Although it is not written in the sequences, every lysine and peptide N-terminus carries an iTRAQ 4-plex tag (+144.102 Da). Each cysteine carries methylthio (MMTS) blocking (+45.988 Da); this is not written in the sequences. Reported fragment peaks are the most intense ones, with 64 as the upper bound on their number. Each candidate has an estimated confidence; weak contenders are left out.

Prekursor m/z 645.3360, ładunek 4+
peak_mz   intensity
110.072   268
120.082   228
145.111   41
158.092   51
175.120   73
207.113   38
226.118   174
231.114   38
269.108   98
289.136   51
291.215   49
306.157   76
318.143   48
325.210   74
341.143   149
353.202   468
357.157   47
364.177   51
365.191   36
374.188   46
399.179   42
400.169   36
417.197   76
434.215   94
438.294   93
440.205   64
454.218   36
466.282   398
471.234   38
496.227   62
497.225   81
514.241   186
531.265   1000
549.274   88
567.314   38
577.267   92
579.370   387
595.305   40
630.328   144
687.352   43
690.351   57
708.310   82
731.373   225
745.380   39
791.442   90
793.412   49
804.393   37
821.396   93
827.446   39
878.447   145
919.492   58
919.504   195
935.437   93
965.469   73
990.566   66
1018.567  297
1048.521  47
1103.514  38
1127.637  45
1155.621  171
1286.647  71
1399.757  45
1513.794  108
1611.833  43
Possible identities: {"AHILPDQVHMLNVSFTVPQMR picked at isotope +1": "90%"}
Formula: C112[13C]3H185N32[15N]O30S2
Intensity explained: 80%
Cleavages seen: 18 of 20
Precursor neutral mass: 2577.315 Da (M+1 peak)
Order taken from the database: A1-H2, P5-D6
Peak assignments: 175.120 [y1 +R]; 306.157 [y2 +M]; 434.215 [y3 +Q]; 531.265 [y4 +P]; 630.328 [y5 +V]; 731.373 [y6 +T]; 878.447 [y7 +F]; 965.469 [y8 +S]; 353.202 [b2 +AH]; 466.282 [b3 +I]; 579.370 [b4 +L]; 791.442 [b6 +PD]; 919.504 [b7 +Q]; 1018.567 [b8 +V]; 1155.621 [b9 +H]; 1286.647 [b10 +M]; 1399.757 [b11 +L]; 1513.794 [b12 +N]; 567.314 [b14+++ +VS]; 158.092 [y1-NH3]; 289.136 [y2-NH3]; 417.197 [y3-NH3]; 514.241 [y4-NH3]; 821.396 [y14-NH3++]; 325.210 [a2]; 438.294 [a3]; 1127.637 [a9]; 226.118 [int(PQ)]; 341.143 [int(PDQ)]; 357.157 [int(PQM)]; 365.191 [int(QVH)]; 496.227 [int(QVHM)]; 577.267 [int(PDQVH)]; 708.310 [int(PDQVHM)]; 110.072 [imm H]; 120.082 [imm F]

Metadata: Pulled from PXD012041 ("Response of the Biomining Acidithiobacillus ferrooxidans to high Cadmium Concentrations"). This sample is of Acidithiobacillus ferrooxidans ATCC 53993 origin. Recorded for this sample: strain: ATCC 53993; material: cells; itraq mix: control (114), adapted to 100 mM CdSO4 (115), 60 min shock in 75 mM CdSO4 (116). Digestion was done with trypsin. MS/MS acquired on TripleTOF 5600.